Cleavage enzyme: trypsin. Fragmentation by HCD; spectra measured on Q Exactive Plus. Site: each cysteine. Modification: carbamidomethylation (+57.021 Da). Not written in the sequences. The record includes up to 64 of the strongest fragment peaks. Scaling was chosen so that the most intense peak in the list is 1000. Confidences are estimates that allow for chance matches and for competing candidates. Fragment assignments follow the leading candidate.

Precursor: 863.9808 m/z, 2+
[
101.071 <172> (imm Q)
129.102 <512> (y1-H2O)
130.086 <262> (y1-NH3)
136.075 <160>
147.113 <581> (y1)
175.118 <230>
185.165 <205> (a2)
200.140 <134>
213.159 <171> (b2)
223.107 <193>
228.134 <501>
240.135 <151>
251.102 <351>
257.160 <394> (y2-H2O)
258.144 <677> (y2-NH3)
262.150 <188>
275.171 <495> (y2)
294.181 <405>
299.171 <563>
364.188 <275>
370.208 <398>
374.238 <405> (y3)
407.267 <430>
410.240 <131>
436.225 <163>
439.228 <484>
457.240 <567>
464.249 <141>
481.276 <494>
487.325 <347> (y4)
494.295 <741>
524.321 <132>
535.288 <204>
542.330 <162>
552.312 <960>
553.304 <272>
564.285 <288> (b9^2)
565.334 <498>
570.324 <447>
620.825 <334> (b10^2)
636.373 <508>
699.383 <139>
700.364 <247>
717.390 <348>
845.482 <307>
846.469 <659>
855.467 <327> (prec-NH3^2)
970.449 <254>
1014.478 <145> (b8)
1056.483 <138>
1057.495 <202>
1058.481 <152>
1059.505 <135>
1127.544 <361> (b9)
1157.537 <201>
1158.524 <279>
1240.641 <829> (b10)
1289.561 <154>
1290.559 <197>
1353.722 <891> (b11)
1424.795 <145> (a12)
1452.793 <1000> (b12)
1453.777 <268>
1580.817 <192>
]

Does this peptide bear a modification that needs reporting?
Modifications to report: none.

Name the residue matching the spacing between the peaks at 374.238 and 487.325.
The peaks are 113.087 apart, matching leucine or isoleucine (L/I) with residue mass 113.084.

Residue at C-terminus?
It is lysine (K).

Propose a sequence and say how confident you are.
VIEEEREELLLVQK 0.99

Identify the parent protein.
Uncharacterized protein (AXG93_4751s1330, A0A176VHF4), residues 639 to 652.

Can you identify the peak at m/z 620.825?
The ion observed at m/z 620.825 is b10^2. It represents the first 10 residues (VIEEEREELL), charge 2+.

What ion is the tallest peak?
mz=1452.793; ion=b12; description=the first 12 residues (VIEEEREELLLV), charge 1+

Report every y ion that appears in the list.
y1, y2, y3 and y4.